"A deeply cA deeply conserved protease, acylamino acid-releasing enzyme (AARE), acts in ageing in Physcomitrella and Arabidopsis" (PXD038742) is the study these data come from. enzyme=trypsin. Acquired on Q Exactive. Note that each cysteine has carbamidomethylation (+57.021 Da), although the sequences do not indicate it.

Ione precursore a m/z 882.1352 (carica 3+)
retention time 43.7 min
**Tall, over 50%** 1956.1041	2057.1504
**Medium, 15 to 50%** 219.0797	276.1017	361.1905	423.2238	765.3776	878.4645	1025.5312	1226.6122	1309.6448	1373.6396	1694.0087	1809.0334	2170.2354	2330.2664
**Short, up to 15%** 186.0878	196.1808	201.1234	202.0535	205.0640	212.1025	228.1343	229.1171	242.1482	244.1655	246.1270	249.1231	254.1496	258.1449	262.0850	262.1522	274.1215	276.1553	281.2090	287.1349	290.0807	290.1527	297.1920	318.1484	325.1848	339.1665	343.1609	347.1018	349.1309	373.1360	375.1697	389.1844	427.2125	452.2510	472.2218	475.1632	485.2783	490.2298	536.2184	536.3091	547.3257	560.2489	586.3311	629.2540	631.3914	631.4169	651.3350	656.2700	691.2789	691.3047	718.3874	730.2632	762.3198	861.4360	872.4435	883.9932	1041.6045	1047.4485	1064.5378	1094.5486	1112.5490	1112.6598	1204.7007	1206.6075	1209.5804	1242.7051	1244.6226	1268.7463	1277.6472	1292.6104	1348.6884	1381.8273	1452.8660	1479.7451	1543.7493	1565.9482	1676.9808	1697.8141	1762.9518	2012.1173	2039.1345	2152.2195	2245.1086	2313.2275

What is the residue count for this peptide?
25 residues in total.

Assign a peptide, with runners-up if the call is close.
{"AGGECLTFDQLALRAPTGANTVLLR": 0.99}

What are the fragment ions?
186.0878 b3 | 201.1234 internal-TV | 242.1482 internal-QL | 246.1270 internal-CL-28 | 249.1231 internal-TF | 262.0850 internal-EC-28 | 274.1215 internal-CL | 287.1349 internal-ANT | 290.0807 internal-EC | 347.1018 internal-GEC | 375.1697 internal-CLT | 475.1632 b5 | 1041.6045 y10 | 1268.7463 y12 | 1381.8273 y13 | 1452.8660 y14 | 1565.9482 y15 | 1676.9808 y16-17 | 1694.0087 y16 | 1809.0334 y17 | 1956.1041 y18 | 2039.1345 y19-18 | 2057.1504 y19 | 2152.2195 y20-18 | 2170.2354 y20 | 2313.2275 y21-17 | 2330.2664 y21
Likely interfering peptide: AM[Oxidation]GIM[Oxidation]NSFINDIFEK, charge 2, m/z 881.41; its peaks: 219.0797 b2 | 276.1017 b3 | 276.1553 y2 | 389.1844 b4 | 423.2238 y3 | 536.2184 b5 | 536.3091 y4 | 651.3350 y5 | 765.3776 y6 | 878.4645 y7 | 1025.5312 y8 | 1226.6122 y10 | 1373.6396 y11 | 1543.7493 y13